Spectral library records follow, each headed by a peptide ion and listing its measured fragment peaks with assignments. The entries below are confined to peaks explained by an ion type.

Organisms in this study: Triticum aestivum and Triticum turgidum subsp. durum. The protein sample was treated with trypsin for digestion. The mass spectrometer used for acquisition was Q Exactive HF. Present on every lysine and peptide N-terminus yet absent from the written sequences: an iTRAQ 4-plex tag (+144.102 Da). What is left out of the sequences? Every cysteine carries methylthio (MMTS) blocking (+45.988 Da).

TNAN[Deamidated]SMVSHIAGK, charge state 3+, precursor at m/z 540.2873
104.05:8%(imm. M)  110.07:82%(imm. H)  145.11:14%(cleaved tag)  197.10:6%(int(SH-CO))  218.16:6%(a1)
223.15:6%(int(HI-CO))  225.10:10%(int(SH))  246.16:5%(b1)  251.15:4%(int(HI))  291.21:16%(y1)
335.21:7%(y5^2)  348.23:36%(y2)  360.20:4%(b2)  419.27:100%(y3)  431.24:14%(b3)
532.36:50%(y4)  535.24:5%(b9-H2O^2)  546.26:20%(b4)  615.29:9%(b5-H2O)  633.29:34%(b5)
669.42:8%(y5)  736.34:4%(a6)  746.32:7%(b6-H2O)  756.45:15%(y6)  764.33:28%(b6)
863.40:12%(b7)  932.42:29%(b8-H2O)  950.43:26%(b8)  1087.48:11%(b9)  1618.84:33%(precursor)
Reliability: very strong, 99%

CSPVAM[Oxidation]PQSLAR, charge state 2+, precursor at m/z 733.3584
101.07:11%(imm. Q)  145.11:50%(cleaved tag)  175.12:31%(y1)  266.11:21%(a1)  294.11:26%(b1)
381.14:21%(b2)  577.26:20%(b4)  648.30:19%(b5)  671.38:45%(y6)  1021.57:100%(y10-CH4SO)
1085.58:34%(y10)  1108.60:51%(y11-CH4SO)
Reliability: very strong, 99%

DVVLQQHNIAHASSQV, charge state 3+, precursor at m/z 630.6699
101.07:31%(imm. Q)  110.07:100%(imm. H)  145.11:11%(cleaved tag)  181.11:5%(int(AH-CO))  209.10:14%(int(AH))
216.10:11%(int(SQ))  228.13:18%(y2-H2O)  229.12:16%(y2-NH3)  260.14:16%(b1)  359.20:26%(b2)
430.28:9%(a3)  436.23:7%(int(HNIA))  458.27:63%(b3)  571.36:30%(b4)  623.33:8%(b10-NH3^2)
699.42:22%(b5)  735.90:6%(b12^2)  813.94:7%(b14-H2O^2)  827.47:19%(b6)  936.54:17%(a7)
964.53:23%(b7)  1050.58:16%(a8)  1061.54:15%(b8-NH3)  1078.59:98%(b8)  1191.66:60%(b9)
1371.75:20%(a11)  1399.77:86%(b11)  1470.79:27%(b12)  1539.81:34%(b13-H2O)  1557.82:28%(b13)
1626.84:25%(b14-H2O)
Reliability: very strong, 99%

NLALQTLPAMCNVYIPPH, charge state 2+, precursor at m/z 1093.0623
101.07:4%(imm. Q)  110.07:15%(imm. H)  136.08:6%(imm. Y)  145.11:5%(cleaved tag)  156.08:54%(y1)
195.11:6%(int(PP))  211.14:3%(int(LP))  235.12:11%(y2-H2O)  253.13:35%(y2)  259.15:10%(b1)
350.18:100%(y3)  372.24:13%(b2)  415.28:5%(a3)  443.27:44%(b3)  449.13:5%(int(PAMC))
528.36:6%(a4)  556.36:34%(b4)  563.17:9%(int(PAMCN))  684.41:31%(b5)  767.45:50%(b6-H2O)
785.46:33%(b6)  880.53:42%(b7-H2O)  898.55:25%(b7)
Reliability: very strong, 99%